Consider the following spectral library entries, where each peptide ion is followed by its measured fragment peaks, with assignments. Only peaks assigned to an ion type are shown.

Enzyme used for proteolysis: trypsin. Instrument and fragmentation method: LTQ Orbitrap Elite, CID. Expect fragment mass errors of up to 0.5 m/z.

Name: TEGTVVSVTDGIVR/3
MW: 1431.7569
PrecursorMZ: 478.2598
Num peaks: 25
175.2 6 y1
231.1 10 b2
274.2 15 y2
328.7 13 b7-H2O^2
378.3 60 b8-H2O^2
380.3 8 y7^2
387.4 21 y3 or b8^2
423.7 26 y8^2
437.8 63 b9^2
444.4 49 y4
445.5 7 y4 M+1
460.3 11 a5
488.3 7 b5
559.4 67 y5
560.4 13 y5 M+1
569.3 13 b6-H2O
580.6 12 b12^2
587.3 33 b6
588.2 9 b6 M+1
642.5 7 y6-H2O
660.4 100 y6
661.4 16 y6 M+1
674.4 19 b7
759.6 8 y7
773.5 18 b8
Assignment confidence: 99%